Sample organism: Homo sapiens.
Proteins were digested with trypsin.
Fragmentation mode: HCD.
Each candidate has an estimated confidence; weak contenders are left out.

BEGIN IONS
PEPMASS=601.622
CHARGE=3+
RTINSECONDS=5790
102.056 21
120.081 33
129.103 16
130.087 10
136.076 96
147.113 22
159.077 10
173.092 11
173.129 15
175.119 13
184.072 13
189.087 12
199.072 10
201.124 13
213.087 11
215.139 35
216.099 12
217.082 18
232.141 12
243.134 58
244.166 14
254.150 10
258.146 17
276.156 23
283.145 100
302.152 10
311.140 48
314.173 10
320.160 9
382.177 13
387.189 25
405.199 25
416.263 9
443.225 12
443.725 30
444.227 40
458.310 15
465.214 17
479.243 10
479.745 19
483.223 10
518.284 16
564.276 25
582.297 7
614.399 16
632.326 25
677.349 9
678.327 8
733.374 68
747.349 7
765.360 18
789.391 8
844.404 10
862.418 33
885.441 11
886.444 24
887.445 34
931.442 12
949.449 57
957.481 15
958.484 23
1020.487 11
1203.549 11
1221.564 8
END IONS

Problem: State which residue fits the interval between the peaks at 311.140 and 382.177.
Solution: Gap: 71.037 | Match: alanine (A) | Residue mass: 71.037

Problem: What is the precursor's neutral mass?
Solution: Neutral mass: 1801.844 Da; formula: (m/z − 1.00728) × 3.

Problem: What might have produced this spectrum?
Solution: YFATVGGSASETNIEEK (99%)

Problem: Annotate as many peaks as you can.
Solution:
immonium E: 102.056
immonium F: 120.081
y1-18: 129.103
y1-17: 130.087
immonium Y: 136.076
y1: 147.113
int. SA: 159.077
int. AT: 173.092
int. TV-28: 173.129
int. SE-28: 189.087
int. SE-18: 199.072
int. TV: 201.124
int. IE-28: 215.139
int. TN: 216.099
int. SE: 217.082
int. IE: 243.134
y2-18: 258.146
y2: 276.156
a2: 283.145
int. FAT-18: 302.152
b2: 311.140
int. FAT: 320.160
b3: 382.177
y3-18: 387.189
y3: 405.199
b4-18: 465.214
b4: 483.223
y4: 518.284
b5: 582.297
y5: 632.326
b7-18: 678.327
y6: 733.374
b8-18: 765.360
y7-18: 844.404
y7: 862.418
y8-18: 931.442
y8: 949.449
y9: 1020.487
y12-18: 1203.549
y12: 1221.564

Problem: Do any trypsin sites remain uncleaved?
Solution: Zero missed sites.

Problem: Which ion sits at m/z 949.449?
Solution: The m/z 949.449 peak is y8, meaning the last 8 residues (SETNIEEK), charge 1+.